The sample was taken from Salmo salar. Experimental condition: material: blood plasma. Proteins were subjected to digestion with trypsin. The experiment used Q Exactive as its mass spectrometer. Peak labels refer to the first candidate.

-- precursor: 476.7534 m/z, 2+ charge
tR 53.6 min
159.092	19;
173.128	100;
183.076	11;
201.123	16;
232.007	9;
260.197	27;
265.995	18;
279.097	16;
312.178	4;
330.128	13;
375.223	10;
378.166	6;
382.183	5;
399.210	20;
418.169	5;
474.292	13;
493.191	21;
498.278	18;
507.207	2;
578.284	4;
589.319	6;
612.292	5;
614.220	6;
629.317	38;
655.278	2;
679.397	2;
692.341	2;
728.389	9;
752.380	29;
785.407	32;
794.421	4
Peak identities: 173.128 [a2], 201.123 [b2], 260.197 [y2], 279.097 [internal YD], 330.128 [internal DVD], 375.223 [y3], 378.166 [internal VYD], 474.292 [y4], 493.191 [internal YDVD], 578.284 [b5], 589.319 [y5], 752.380 [y6]
Match: TVYDVDLK
Match probability: 0.99
Other candidates: none in contention
Theoretical neutral mass: 951.4913 Da; Mass error: +1.0 ppm; Share of listed intensity explained: 55%; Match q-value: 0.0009; Protein match: Hemopexin (hpxa, A0A1S3PQV6); Location: 375-382; Taxon: Salmo salar; Precursor neutral mass: 951.492 Da; Termini: one end was not made by the enzyme; Residues the ladder does not order: T1-V2, L7-K8